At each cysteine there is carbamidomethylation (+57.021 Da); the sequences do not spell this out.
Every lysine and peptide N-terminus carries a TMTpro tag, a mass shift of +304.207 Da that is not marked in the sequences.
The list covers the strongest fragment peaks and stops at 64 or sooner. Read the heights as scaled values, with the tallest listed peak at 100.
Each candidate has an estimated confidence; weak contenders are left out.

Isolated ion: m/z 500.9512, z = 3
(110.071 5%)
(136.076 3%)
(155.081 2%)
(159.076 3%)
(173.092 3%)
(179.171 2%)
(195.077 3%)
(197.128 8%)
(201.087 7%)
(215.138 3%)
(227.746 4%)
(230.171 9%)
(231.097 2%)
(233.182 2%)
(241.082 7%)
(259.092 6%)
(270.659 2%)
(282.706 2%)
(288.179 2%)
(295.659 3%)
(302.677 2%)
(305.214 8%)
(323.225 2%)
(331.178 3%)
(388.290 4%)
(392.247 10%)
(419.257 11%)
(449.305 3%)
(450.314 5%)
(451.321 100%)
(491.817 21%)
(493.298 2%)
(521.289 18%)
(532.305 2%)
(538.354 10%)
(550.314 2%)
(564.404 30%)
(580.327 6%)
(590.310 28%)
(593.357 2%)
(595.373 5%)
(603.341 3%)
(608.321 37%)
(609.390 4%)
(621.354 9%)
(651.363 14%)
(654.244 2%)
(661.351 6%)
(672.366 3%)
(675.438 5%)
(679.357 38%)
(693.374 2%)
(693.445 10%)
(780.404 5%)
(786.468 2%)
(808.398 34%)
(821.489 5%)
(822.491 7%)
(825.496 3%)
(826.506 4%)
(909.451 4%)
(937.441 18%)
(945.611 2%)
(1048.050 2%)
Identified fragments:
  451.321 y1 +K
  564.404 y2 +L
  282.706 y2(2+)
  693.445 y3 +E
  822.491 y4 +E
  392.247 b1 +S
  521.289 b2 +E
  608.321 b3 +S
  679.357 b4 +A
  808.398 b5 +E
  937.441 b6 +E
  675.438 y3-H2O
  590.310 b3-H2O
  661.351 b4-H2O
  493.298 a2
  580.327 a3
  651.363 a4
  780.404 a5
  909.451 a6
  159.076 int(SA)
  173.092 int(AE-CO)
  201.087 int(AE)
  231.097 int(EE-CO)
  241.082 int(EE-H2O)
  259.092 int(EE)
  305.214 whole tag
Proposed peptide: SESAEELK
Confidence in the match: 99%
Could also be: n/a
Modifications: only the fixed ones
Theoretical neutral mass: 1499.8328 Da
Intensity explained: 72%
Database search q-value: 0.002
Source protein: Apolipoprotein L2 (APOL2, Q9BQE5)
Location: 304-311
Precursor neutral mass: 1499.832 Da
Order not shown by the fragments: none

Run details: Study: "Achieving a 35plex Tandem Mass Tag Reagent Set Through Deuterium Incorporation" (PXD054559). Material from Homo sapiens was analysed. Conditions of this sample: material: cells. The digestion used trypsin. Fragmentation | HCD.